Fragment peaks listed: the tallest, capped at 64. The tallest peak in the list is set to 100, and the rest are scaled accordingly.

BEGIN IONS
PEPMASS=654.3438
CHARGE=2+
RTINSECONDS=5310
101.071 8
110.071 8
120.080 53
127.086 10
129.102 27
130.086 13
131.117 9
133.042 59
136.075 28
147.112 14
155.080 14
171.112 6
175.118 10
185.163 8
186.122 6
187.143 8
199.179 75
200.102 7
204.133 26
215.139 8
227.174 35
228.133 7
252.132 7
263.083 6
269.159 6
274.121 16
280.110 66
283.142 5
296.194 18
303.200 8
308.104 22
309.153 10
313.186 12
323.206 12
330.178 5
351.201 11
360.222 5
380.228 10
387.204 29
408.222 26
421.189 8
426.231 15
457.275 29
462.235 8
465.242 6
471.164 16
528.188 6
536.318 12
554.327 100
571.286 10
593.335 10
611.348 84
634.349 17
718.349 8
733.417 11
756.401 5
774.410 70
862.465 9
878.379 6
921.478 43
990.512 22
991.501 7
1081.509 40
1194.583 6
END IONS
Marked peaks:
- 147.112: y1
- 204.133: y2
- 303.200: y3
- 360.222: y4
- 457.275: y5
- 554.327: y6
- 611.348: y7
- 774.410: y8
- 921.478: y9
- 1081.509: y10
- 1194.583: y11
- 227.174: b2
- 387.204: b3
- 129.102: y1-H2O
- 130.086: y1-NH3
- 186.122: y2-H2O
- 199.179: a2
- 127.086: internal-GP-CO
- 155.080: internal-GP
- 252.132: internal-GPP
- 274.121: internal-LC[Carbamidomethyl]
- 280.110: internal-C[Carbamidomethyl]F-CO
- 308.104: internal-C[Carbamidomethyl]F
- 309.153: internal-GPPG
- 351.201: internal-PPGV
- 408.222: internal-PPGVG
- 421.189: internal-LC[Carbamidomethyl]F
- 471.164: internal-C[Carbamidomethyl]FY
- 528.188: internal-C[Carbamidomethyl]FYG
- 120.080: imm(F)
- 133.042: imm(C(cam))
- 136.075: imm(Y)
Candidate sequences: {"ILC[Carbamidomethyl]FYGPPGVGK": 0.99}
Formula: C62H94N14O15S | Calculated mass: 1306.6744 Da | Share of listed intensity explained: 76% | Bonds covered: 11 of 11 | Observed mass: 1306.673 Da

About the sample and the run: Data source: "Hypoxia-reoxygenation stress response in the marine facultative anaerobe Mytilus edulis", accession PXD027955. The sample comes from Mytilus edulis. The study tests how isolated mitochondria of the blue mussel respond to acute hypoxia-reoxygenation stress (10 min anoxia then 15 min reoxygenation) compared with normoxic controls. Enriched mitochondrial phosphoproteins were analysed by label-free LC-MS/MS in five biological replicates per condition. The sample: material: digestive gland mitochondria; extract: phosphoprotein enrichment; treatment: hypoxia-reoxygenation (10 min anoxia, 15 min reoxygenation). The protease here was trypsin. Instrument: Q Exactive.